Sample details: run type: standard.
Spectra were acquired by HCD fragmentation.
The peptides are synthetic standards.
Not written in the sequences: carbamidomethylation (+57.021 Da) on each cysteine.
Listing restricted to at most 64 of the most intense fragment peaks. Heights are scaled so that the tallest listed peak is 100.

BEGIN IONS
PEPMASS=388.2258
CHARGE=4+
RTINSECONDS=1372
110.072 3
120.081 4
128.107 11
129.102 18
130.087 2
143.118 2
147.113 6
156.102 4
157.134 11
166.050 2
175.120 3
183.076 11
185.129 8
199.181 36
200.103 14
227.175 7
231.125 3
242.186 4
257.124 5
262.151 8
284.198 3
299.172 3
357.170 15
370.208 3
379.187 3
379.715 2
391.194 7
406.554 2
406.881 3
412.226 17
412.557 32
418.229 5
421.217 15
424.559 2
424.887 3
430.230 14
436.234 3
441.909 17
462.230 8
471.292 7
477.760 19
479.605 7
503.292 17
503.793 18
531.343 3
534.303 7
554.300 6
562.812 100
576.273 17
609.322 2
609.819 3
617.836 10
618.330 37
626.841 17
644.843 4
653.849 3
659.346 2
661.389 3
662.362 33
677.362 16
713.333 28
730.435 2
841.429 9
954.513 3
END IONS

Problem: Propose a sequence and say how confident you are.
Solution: IIAQGLIKHNAESR
Estimated confidence: 0.99

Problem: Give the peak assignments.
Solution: imm. H at 110.072; internal IA-CO at 157.134; y1 at 175.120; internal IA at 185.129; a2 at 199.181; internal AQ at 200.103; b2 at 227.175; internal IK at 242.186; internal AQG at 257.124; y2 at 262.151; internal GLI at 284.198; internal QGL at 299.172; y6^2 at 357.170; internal IAQG at 370.208; y3 at 391.194; y11^3 at 418.229; y7^2 at 421.217; y12^3 at 441.909; y4 at 462.230; y8^2 at 477.760; y13^3 at 479.605; y9^2 at 534.303; y10-NH3^2 at 554.300; y10^2 at 562.812; y5 at 576.273; y11-H2O^2 at 617.836; y11-NH3^2 at 618.330; y11^2 at 626.841; y12-NH3^2 at 653.849; y12^2 at 662.362; y6 at 713.333; y7 at 841.429; y8 at 954.513

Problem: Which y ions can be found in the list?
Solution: y1, y2, y3, y4, y5, y6, y7, y8, y9, y10, y11, y12 and y13.

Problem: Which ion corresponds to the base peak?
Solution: What appears at m/z 562.812 is y10^2, namely the last 10 residues (GLIKHNAESR), charge 2+.